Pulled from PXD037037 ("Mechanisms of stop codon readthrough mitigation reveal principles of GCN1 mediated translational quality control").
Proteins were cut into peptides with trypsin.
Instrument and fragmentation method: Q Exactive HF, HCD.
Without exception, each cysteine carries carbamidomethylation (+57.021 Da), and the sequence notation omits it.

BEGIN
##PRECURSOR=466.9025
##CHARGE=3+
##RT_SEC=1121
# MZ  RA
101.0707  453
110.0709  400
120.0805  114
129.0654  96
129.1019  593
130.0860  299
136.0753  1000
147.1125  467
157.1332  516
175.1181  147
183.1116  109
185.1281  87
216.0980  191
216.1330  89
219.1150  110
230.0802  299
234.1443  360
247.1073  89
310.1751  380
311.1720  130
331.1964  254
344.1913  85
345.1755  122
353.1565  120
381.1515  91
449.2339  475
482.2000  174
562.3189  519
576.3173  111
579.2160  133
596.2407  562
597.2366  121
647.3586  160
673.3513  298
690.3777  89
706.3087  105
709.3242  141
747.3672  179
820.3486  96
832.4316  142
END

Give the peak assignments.
  147.1125 y1
  234.1443 y2
  449.2339 y4
  562.3189 y5
  690.3777 y6
  216.0980 b2
  353.1565 b3
  482.2000 b4
  596.2407 b5
  709.3242 b6
  129.1019 y1-H2O
  130.0860 y1-NH3
  216.1330 y2-H2O
  344.1913 y3-H2O
  345.1755 y3-NH3
  673.3513 y6-NH3
  579.2160 b5-NH3
  381.1515 internal HEN
  101.0707 immonium Q
  110.0709 immonium H

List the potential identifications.
NTHENIQLSQSK - 99%